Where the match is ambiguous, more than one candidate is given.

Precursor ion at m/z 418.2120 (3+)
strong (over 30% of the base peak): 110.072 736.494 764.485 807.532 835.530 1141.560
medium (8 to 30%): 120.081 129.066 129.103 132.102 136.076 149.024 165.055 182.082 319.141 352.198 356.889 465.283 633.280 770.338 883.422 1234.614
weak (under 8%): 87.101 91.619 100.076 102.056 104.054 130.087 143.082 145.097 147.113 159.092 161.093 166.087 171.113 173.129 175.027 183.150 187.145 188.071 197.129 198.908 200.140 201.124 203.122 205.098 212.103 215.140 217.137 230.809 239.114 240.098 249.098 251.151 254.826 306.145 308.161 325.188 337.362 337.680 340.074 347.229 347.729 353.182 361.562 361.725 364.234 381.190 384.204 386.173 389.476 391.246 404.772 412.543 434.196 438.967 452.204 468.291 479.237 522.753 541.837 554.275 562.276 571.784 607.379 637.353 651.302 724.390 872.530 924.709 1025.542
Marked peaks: 182.082 is y(1)+ +Y | 319.141 is y(2)+ +H | 633.280 is y(4)+ +WQ | 770.338 is y(5)+ +H | 883.422 is y(6)+ +L | 554.275 is y(8)-NH3++ | 239.114 is b(2)-H2O+ | 240.098 is b(2)-NH3+ | 352.198 is b(3)-H2O+ | 353.182 is b(3)-NH3+ | 465.283 is b(4)-H2O+ | 364.234 is int ILH | 452.204 is int HWQ | 110.072 is immonium H | 136.076 is immonium Y | 159.092 is immonium W
Rank 1: QQILHWQHY 99%
Mods: none; Calculated monoisotopic mass: 1251.6149 Da; Error: -0.6 ppm; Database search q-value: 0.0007

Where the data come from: The sample was obtained from Homo sapiens. Sample details: material: ovarian tumor tissue; clinical group: high-grade serous ovarian carcinoma; extract: MHC class I immunoprecipitated peptides (W6/32). Which protease was used? None; the peptides were measured undigested. Instrument | Q Exactive HF.